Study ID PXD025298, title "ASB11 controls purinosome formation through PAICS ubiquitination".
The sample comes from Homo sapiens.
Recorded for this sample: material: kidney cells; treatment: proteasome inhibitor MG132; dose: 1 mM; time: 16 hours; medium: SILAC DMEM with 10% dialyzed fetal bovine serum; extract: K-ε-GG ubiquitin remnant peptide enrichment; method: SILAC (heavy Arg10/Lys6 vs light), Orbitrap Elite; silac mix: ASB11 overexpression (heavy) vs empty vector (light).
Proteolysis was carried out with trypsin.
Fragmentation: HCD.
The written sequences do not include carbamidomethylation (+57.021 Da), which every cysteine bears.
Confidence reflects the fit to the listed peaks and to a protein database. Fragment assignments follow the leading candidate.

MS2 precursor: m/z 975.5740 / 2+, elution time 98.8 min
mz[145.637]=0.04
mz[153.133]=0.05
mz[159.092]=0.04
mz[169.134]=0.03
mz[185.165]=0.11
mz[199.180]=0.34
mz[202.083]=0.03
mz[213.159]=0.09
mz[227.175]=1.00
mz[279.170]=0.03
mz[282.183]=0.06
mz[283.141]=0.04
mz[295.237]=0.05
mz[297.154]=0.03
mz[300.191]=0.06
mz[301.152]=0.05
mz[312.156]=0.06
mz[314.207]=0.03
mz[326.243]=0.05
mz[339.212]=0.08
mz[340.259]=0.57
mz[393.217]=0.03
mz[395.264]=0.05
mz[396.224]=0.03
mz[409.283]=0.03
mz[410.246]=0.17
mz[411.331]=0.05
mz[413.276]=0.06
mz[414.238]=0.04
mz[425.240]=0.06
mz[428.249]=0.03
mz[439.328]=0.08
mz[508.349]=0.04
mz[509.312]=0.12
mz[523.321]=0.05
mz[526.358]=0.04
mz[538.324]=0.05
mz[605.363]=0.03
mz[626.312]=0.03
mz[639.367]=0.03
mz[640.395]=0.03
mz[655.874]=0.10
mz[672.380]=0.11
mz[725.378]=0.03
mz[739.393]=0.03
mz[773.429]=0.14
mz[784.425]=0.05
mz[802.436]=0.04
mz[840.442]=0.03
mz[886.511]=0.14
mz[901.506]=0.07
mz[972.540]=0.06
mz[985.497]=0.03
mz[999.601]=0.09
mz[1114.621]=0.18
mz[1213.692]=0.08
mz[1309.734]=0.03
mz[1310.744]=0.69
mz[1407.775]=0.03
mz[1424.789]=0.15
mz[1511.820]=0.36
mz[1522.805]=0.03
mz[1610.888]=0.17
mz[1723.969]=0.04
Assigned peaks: 153.133 is y1 | 159.092 is immonium W | 185.165 is int(IV-CO) | 199.180 is a2 | 202.083 is int(SN) | 213.159 is int(IV) | 227.175 is b2 | 282.183 is int(IVS-H2O) | 283.141 is int(VSN-H2O) | 300.191 is int(IVS) | 301.152 is int(VSN) | 312.156 is int(PVD) | 326.243 is int(LIV) | 339.212 is y2 | 340.259 is b3 | 410.246 is y3 | 411.331 is a4 | 413.276 is int(LIVS) | 414.238 is int(IVSN) | 425.240 is int(PVDI) | 439.328 is b4 | 508.349 is b5-H2O | 509.312 is y4 | 526.358 is b5 | 538.324 is int(PVDIL) | 639.367 is int(PVDILT) | 655.874 is y11++ | 672.380 is y5 | 773.429 is y6 | 886.511 is y7 | 999.601 is y8 | 1114.621 is y9 | 1213.692 is y10 | 1310.744 is y11 | 1424.789 is y12 | 1511.820 is y13 | 1610.888 is y14 | 1723.969 is y15
Leading candidate: LLIVSNPVDILTYVAWK[+6.0201]
Match confidence: tentative, 55%
Runners-up: LIIVSNPVDILTYVAWK[+6.0201] - tentative, 45%
Precursor neutral mass: 1949.133 Da